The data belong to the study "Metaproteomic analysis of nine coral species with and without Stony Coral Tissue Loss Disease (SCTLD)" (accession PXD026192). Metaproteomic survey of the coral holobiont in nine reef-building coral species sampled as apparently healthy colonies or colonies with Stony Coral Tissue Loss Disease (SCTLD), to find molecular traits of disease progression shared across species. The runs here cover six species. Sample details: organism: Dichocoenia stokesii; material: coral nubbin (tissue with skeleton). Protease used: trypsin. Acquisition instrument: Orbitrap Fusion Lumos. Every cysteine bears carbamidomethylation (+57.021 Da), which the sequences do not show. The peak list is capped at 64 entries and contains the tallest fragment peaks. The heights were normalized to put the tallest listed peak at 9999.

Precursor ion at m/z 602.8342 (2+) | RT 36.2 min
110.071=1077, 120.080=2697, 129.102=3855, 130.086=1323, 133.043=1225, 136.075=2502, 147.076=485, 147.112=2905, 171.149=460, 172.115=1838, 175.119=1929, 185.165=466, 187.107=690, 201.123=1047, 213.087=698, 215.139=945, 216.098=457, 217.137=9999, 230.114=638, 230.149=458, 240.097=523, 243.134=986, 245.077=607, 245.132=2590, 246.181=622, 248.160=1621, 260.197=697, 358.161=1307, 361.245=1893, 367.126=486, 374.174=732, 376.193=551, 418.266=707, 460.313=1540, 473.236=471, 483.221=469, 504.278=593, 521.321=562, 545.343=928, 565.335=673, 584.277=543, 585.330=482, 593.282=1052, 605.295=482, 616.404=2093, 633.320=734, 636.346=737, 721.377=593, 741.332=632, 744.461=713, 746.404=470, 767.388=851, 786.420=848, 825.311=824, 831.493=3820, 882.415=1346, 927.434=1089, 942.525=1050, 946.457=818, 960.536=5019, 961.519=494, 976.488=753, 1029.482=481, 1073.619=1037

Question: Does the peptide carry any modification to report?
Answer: No modifications to list.

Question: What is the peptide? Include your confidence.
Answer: MLESQGVVTIK
Probability correct: 99%
Runners-up: n/a

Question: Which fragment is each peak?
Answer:
129.10  y1-H2O
130.09  y1-NH3
147.11  y1
201.12  internal VT
215.14  internal TI
216.10  internal SQ
217.14  a2
243.13  internal LE
245.13  b2
260.20  y2
361.25  y3
374.17  b3
460.31  y4
616.40  y6
744.46  y7
831.49  y8
942.53  y9-H2O
960.54  y9
1073.62  y10

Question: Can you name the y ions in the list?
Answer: y1, y2, y3, y4, y6, y7, y8, y9 and y10.

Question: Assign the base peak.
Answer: m/z 217.137 corresponds to a2, i.e. the first 2 residues (ML), charge 1+, minus CO.

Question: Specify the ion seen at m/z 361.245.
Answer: You are looking at y3 at m/z 361.245, which corresponds to the last 3 residues (TIK), charge 1+.

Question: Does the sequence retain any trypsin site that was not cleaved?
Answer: Missed sites: 0.